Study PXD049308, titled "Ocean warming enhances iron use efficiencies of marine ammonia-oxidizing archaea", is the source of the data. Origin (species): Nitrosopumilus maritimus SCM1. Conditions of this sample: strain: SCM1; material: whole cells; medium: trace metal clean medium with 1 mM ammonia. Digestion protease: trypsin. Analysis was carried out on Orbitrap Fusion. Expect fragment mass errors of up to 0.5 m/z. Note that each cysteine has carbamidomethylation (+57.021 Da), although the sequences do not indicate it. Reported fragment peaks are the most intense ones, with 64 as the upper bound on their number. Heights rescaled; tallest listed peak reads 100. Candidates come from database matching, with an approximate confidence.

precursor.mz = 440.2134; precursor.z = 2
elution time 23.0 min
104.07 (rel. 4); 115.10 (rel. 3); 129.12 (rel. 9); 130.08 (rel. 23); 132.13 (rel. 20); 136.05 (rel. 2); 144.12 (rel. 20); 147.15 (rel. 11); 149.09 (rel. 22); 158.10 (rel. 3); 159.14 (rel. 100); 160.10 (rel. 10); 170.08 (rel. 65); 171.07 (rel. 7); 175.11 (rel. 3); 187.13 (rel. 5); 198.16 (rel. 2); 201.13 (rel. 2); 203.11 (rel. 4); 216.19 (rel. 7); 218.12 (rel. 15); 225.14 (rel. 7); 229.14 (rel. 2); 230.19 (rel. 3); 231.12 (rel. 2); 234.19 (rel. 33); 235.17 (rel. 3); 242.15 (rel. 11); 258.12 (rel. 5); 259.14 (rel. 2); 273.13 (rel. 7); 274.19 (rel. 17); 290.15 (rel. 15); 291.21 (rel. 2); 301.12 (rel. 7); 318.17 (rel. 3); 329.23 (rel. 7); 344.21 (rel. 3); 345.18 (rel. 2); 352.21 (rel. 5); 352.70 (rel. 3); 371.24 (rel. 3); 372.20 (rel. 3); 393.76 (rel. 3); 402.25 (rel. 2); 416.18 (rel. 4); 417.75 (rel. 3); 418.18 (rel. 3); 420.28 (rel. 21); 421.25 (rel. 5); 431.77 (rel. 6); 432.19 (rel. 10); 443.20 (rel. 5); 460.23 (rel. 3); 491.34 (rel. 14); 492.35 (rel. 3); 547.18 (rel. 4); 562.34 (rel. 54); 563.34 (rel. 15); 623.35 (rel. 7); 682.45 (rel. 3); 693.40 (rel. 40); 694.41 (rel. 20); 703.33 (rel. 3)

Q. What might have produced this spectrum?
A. {"WMAAWSK": 0.99}

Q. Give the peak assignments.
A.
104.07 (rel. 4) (immonium M); 115.10 (rel. 3) (?); 129.12 (rel. 9) (y(1)-H2O); 130.08 (rel. 23) (y(1)-NH3); 132.13 (rel. 20) (?); 136.05 (rel. 2) (?); 144.12 (rel. 20) (?); 147.15 (rel. 11) (y(1)); 149.09 (rel. 22) (?); 158.10 (rel. 3) (?); 159.14 (rel. 100) (?); 160.10 (rel. 10) (?); 170.08 (rel. 65) (?); 171.07 (rel. 7) (?); 175.11 (rel. 3) (?); 187.13 (rel. 5) (?); 198.16 (rel. 2) (?); 201.13 (rel. 2) (?); 203.11 (rel. 4) (?); 216.19 (rel. 7) (y(2)-H2O); 218.12 (rel. 15) (?); 225.14 (rel. 7) (?); 229.14 (rel. 2) (?); 230.19 (rel. 3) (?); 231.12 (rel. 2) (?); 234.19 (rel. 33) (y(2)); 235.17 (rel. 3) (?); 242.15 (rel. 11) (?); 258.12 (rel. 5) (?); 259.14 (rel. 2) (?); 273.13 (rel. 7) (?); 274.19 (rel. 17) (?); 290.15 (rel. 15) (a(2)); 291.21 (rel. 2) (?); 301.12 (rel. 7) (?); 318.17 (rel. 3) (b(2)); 329.23 (rel. 7) (?); 344.21 (rel. 3) (?); 345.18 (rel. 2) (?); 352.21 (rel. 5) (?); 352.70 (rel. 3) (?); 371.24 (rel. 3) (b(3)-H2O); 372.20 (rel. 3) (?); 393.76 (rel. 3) (?); 402.25 (rel. 2) (y(3)-H2O); 416.18 (rel. 4) (?); 417.75 (rel. 3) (?); 418.18 (rel. 3) (?); 420.28 (rel. 21) (y(3)); 421.25 (rel. 5) (y(3) isotope); 431.77 (rel. 6) (?); 432.19 (rel. 10) (?); 443.20 (rel. 5) (?); 460.23 (rel. 3) (b(4)); 491.34 (rel. 14) (y(4)); 492.35 (rel. 3) (y(4) isotope); 547.18 (rel. 4) (?); 562.34 (rel. 54) (y(5)); 563.34 (rel. 15) (y(5) isotope); 623.35 (rel. 7) (?); 682.45 (rel. 3) (?); 693.40 (rel. 40) (y(6)); 694.41 (rel. 20) (y(6) isotope); 703.33 (rel. 3) (?)